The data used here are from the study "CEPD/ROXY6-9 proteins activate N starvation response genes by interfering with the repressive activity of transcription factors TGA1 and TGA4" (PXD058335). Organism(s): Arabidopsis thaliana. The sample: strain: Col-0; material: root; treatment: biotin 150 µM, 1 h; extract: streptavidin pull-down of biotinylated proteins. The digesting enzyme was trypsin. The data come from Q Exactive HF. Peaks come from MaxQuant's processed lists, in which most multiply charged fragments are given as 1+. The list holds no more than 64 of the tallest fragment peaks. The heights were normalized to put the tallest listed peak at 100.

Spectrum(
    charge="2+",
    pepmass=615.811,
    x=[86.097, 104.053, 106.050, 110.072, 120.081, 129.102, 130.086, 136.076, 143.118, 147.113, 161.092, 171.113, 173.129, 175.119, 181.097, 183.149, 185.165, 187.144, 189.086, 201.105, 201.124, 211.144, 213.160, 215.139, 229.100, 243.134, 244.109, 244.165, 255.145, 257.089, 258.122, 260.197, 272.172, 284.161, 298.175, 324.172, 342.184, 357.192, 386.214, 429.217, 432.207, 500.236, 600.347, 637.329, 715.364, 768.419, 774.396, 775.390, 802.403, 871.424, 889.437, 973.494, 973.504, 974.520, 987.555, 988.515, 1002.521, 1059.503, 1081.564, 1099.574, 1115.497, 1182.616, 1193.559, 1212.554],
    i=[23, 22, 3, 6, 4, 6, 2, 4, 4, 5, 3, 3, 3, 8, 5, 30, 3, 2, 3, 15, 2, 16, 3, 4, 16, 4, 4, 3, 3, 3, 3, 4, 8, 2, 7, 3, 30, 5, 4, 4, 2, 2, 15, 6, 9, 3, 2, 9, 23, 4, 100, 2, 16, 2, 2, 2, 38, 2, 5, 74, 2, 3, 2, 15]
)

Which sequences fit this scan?
MPISSDLTNPR [0.99]

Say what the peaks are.
889.44,y8
1099.57,y10
1002.52,y9
342.18,b3
183.15,int(PI-CO)
86.10,imm. L/I
802.40,y7
104.05,imm. M
211.14,int(PI)
229.10,b2
201.11,a2
600.35,y5
175.12,y1
272.17,y2
298.18,int(PIS)
1081.56,y10-H2O
871.42,y8-H2O
215.14,int(LT)
429.22,b4
386.21,y3
255.15,y2-NH3
324.17,b3-H2O
173.13,int(IS-CO)
201.12,int(IS)
500.24,int(PISSD)
187.14,int(LT-CO)